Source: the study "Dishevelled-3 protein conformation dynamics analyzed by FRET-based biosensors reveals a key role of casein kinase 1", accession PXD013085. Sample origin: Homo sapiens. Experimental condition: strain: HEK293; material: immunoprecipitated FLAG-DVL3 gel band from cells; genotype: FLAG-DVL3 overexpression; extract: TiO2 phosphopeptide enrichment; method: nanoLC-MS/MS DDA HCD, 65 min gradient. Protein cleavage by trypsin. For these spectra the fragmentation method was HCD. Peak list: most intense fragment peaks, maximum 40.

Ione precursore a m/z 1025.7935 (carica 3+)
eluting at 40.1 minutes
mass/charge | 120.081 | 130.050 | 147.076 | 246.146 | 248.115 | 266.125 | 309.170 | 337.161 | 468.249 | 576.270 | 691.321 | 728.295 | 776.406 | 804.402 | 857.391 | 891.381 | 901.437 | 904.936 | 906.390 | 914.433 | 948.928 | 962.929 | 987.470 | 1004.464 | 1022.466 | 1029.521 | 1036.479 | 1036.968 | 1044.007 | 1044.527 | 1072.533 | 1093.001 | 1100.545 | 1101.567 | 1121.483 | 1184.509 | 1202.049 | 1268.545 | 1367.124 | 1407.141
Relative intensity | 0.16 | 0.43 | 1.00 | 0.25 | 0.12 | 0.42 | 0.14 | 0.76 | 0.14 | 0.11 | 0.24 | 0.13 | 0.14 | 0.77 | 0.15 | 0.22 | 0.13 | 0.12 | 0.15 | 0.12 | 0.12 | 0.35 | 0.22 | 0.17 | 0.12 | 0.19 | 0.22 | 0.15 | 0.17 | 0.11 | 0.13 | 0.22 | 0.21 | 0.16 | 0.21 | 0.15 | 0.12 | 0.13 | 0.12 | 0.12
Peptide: GAHAPQELPQAKGS[Phospho]DDELFLGGSNQDSVQ (confidence 0.99)
Formula: C126H196N37O51P; Monoisotopic mass: 3074.3619 Da; Matched intensity: 81%; Bonds covered: 14 of 28; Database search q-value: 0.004; Precursor neutral mass: 3074.359 Da; Termini: one end was not made by the enzyme
Annotation:
imm F: 120.081
y1-NH3: 130.050
y1: 147.076
y2: 246.146
b3-H2O: 248.115
b3: 266.125
a4: 309.170
b4: 337.161
internal PQEL: 468.249
y5: 576.270
b7: 691.321
a8: 776.406
b8: 804.402
b17-H3PO4^2: 857.391
y9: 891.381
b9: 901.437
b17^2: 906.390
b18^2: 962.929
b19-H3PO4^2: 987.470
y10: 1004.464
b10: 1029.521
b19^2: 1036.479
b20-H3PO4^2: 1044.007
b21-H3PO4^2: 1072.533
b20^2: 1093.001
b11: 1100.545
y22-NH3^2: 1184.509